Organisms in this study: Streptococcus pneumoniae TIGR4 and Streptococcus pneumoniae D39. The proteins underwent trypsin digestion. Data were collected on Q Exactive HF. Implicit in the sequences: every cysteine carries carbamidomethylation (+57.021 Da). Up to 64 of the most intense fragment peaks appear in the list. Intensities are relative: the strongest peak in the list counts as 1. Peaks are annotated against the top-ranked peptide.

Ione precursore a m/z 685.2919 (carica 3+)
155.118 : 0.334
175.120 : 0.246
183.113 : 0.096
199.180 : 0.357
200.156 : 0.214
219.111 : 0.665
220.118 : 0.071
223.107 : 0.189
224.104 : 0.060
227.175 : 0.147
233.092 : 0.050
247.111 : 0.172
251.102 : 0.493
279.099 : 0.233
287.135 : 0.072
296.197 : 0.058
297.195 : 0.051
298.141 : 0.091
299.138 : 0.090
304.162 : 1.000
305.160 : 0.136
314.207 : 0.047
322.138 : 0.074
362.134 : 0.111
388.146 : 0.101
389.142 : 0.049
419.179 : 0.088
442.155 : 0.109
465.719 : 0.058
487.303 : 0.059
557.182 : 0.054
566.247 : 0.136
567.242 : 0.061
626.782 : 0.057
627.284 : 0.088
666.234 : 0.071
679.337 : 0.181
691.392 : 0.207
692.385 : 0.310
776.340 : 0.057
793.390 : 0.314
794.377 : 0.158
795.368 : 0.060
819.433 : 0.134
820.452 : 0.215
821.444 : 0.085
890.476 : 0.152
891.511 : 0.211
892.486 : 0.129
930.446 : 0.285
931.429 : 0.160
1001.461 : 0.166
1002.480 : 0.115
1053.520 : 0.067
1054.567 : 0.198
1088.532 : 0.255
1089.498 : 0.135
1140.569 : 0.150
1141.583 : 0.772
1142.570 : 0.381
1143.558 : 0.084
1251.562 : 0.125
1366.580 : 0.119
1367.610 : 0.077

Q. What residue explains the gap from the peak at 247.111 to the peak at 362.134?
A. The step is 115.023; aspartate (D) has residue mass 115.027 and matches it.

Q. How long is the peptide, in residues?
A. Residues: 16.

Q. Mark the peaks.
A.
  304.162 y_2+
  219.111 a_2+
  793.390 y_6+
  930.446 y_7+
  1088.532 y_9+
  175.120 y_1+
  679.337 y_5+
  247.111 b_2+
  1001.461 y_8+
  566.247 y_4+
  1251.562 y_10+
  1366.580 y_11+
  362.134 b_3+
  442.155 internal DYY
  183.113 b_2-CH4SO+
  298.141 b_3-CH4SO+
  419.179 y_3+
  322.138 internal YSA
  287.135 y_2-NH3+
  465.719 y_7++
  776.340 y_6-NH3+
  557.182 internal DYYD

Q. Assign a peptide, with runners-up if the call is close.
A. M[+15.9949]VDYYDYSAHNIFDER (0.99)

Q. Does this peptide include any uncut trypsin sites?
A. No.

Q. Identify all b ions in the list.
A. b2 and b3.